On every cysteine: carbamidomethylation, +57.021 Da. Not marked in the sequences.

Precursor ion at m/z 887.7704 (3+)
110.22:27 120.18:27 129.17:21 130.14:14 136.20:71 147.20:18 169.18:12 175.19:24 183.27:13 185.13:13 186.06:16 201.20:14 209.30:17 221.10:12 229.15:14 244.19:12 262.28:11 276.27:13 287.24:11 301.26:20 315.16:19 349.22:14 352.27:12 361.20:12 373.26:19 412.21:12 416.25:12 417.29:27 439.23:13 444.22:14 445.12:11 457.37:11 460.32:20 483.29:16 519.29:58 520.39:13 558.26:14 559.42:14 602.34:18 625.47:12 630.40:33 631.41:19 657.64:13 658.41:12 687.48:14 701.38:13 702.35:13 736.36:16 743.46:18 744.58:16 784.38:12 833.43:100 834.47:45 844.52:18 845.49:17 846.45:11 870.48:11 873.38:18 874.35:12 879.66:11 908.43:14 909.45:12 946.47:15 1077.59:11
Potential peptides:
- AAGQM[Oxidation]VNQGTPMSGVEDQTIAVVVSR (medium)
- AAGQMVNQGTPM[Oxidation]SGVEDQTIAVVVSR (very low)
Source protein: Uncharacterized protein (SPN3US_0227, G5DEX0); Residues: 95-120; Precursor neutral mass: 2660.289 Da
Peaks accounted for for the leading candidate: 630.40: y6; 175.19: y1; 460.32: y4; 743.46: y7; 844.52: y8; 873.38: b9; 946.47: a10; 559.42: y5; 874.35: b9+i; 361.20: y3; 262.28: y2

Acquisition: Taxon: Salmonella phage SPN3US. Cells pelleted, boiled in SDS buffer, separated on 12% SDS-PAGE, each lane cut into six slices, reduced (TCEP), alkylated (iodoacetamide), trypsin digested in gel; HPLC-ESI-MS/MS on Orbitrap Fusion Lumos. The protein sample was treated with trypsin for digestion. The spectra were recorded on Orbitrap Fusion Lumos. MS2 resolution: low (0.5 m/z tolerance).